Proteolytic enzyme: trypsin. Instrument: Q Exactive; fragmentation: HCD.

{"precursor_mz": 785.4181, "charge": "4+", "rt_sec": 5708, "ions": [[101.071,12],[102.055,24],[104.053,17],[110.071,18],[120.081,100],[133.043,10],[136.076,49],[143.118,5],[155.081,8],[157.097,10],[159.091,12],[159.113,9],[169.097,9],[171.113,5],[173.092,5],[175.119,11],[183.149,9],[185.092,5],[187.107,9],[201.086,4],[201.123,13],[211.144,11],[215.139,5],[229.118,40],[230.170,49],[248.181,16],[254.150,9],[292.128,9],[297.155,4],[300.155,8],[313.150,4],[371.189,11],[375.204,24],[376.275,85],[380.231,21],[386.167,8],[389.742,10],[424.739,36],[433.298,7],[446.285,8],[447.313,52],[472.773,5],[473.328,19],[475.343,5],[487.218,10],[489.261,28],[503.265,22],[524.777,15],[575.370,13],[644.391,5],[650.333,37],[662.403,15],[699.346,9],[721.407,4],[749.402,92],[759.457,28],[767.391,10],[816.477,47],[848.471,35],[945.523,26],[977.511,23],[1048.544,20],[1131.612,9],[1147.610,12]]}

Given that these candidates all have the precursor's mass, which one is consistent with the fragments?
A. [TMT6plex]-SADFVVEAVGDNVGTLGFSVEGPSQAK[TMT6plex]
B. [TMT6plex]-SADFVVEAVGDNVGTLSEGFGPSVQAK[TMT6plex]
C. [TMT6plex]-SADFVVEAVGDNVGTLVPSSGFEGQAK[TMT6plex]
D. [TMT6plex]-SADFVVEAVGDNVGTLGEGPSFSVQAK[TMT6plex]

A, i.e. [TMT6plex]-SADFVVEAVGDNVGTLGFSVEGPSQAK[TMT6plex].

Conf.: very high, 99%
Peak labels: 120.081 immonium F | 749.402 b5 | 376.275 y1 | 447.313 y2 | 230.170 intact tag | 816.477 y6 | 229.118 internal VE | 650.333 b4 | 848.471 b6 | 759.457 y5 | 945.523 y7 | 102.055 immonium E | 977.511 b7 | 503.265 b3 | 380.231 y5^2 | 1048.544 b8 | 662.403 y4 | 201.123 internal VE-CO | 575.370 y3 | 1147.610 b9 | 101.071 immonium Q | 157.097 internal VG | 1131.612 y9 | 187.107 internal SV | 169.097 internal SV-H2O | 159.113 internal SV-CO | 292.128 internal GFS | 155.081 internal GP | 300.155 internal VEA | 386.167 internal VGDN | 143.118 internal AV-CO | 171.113 internal AV | 185.092 internal PS | 215.139 internal TL | 644.391 y4-H2O | 173.092 internal EA-CO | 721.407 a5 | 313.150 internal PSQ | 201.086 internal EA